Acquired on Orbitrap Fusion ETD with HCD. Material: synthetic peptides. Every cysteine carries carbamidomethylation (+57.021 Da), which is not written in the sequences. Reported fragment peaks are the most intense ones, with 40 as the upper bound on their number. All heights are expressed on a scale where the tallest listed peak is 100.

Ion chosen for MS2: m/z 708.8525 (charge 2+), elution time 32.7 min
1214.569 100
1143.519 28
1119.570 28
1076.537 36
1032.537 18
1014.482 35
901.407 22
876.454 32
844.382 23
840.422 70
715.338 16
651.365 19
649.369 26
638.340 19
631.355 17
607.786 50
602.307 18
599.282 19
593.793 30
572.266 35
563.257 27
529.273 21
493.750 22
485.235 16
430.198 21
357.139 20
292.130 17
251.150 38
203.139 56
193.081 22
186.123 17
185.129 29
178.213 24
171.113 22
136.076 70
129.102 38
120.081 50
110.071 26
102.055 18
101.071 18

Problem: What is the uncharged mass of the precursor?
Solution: It is 1415.690 Da, since (m/z − 1.00728) × 2 gives that value.

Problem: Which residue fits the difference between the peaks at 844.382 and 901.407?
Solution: The separation is 57.025, consistent with glycine (G) at residue mass 57.021.

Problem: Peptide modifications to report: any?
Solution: No, nothing to report.

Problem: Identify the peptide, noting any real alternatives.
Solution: GKGASQGEEGLEALA, 0.99

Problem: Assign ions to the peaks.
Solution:
- 101.071: immonium Q
- 102.055: immonium E
- 185.129: y2-H2O
- 186.123: b2
- 203.139: y2
- 529.273: b6
- 563.257: b12-H2O++
- 572.266: b12++
- 607.786: b13++
- 715.338: b8
- 844.382: b9
- 901.407: b10
- 1014.482: b11
- 1143.519: b12
- 1214.569: b13

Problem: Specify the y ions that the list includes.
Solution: y2.